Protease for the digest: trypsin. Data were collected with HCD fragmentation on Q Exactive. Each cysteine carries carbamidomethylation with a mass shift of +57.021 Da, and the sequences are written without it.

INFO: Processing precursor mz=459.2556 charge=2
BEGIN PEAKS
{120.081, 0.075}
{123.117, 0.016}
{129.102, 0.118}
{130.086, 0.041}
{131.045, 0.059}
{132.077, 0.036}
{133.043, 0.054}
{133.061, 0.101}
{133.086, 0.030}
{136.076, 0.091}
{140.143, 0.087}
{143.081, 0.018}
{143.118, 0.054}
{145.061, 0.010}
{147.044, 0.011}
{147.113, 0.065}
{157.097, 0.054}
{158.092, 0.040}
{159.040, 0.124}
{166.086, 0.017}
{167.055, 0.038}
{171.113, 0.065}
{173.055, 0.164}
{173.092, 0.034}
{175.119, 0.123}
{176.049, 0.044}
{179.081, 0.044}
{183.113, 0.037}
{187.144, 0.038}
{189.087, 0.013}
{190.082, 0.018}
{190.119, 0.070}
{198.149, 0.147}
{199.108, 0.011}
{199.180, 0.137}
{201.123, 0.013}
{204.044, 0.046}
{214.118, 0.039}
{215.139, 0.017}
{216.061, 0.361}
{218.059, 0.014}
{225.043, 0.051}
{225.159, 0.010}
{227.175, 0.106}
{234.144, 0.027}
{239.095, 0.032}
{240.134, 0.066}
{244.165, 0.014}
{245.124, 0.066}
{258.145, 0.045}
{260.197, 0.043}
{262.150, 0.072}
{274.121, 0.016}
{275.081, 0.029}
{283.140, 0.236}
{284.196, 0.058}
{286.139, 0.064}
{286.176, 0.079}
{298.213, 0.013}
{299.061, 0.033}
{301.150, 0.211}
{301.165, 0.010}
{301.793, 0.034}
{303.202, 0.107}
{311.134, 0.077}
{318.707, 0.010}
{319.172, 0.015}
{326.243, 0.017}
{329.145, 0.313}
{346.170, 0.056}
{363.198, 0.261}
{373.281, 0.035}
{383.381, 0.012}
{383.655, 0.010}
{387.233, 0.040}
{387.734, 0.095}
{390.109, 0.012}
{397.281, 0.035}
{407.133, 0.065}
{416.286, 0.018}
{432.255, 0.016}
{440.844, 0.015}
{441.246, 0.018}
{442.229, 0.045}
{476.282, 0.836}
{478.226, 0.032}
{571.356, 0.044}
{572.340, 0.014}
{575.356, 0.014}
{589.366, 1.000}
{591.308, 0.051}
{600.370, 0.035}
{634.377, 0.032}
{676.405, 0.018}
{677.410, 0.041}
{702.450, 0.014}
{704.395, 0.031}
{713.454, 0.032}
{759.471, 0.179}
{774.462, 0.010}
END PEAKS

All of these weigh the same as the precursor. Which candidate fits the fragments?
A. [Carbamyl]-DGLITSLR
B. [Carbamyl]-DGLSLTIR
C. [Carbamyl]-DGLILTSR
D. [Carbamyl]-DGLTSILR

[Carbamyl]-DGLILTSR, option C.

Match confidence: 90%
Assigned peaks:
y5	589.366
y4	476.282
b2	216.061
b3	329.145
y3	363.198
a3	301.150
y7	759.471
LI-CO internal	199.180
b1	159.040
y1	175.119
LI internal	227.175
b3-H2O	311.134
y2	262.150
y2-NH3	245.124
GL internal	171.113
a1	131.045
GLI internal	284.196
y3-NH3	346.170
GL-CO internal	143.118
b4	442.229
y5-H2O	571.356
y1-NH3	158.092
LT-CO internal	187.144
GLIL internal	397.281
LT internal	215.139
y6	702.450
y5-NH3	572.340
TS internal	189.087